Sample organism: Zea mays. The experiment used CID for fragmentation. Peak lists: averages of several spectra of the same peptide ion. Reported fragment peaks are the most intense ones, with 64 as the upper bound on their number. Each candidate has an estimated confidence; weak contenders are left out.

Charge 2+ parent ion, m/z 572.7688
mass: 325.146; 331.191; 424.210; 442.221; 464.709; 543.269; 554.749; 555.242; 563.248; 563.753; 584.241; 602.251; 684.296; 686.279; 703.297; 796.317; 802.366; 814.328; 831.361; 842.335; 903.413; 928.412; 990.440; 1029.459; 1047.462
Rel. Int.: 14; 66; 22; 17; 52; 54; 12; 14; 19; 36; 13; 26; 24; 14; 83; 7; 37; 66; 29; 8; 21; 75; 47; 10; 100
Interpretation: PGSTVC(cam)PDPSK
Match confidence: 0.99
Order not fixed by the main ion series: P7-D8, P9-K11
Explained peaks: 1047.462 (y10) | 703.297 (y6) | 814.328 (b8) | 331.191 (y3) | 543.269 (y5) | 990.440 (y9) | 802.366 (y7) | 563.753 (p-H2O^2) | 602.251 (b6) | 424.210 (b5-H2O) | 903.413 (y8) | 442.221 (b5) | 325.146 (b4-H2O) | 584.241 (b6-H2O) | 1029.459 (y10-H2O) | 796.317 (b8-H2O)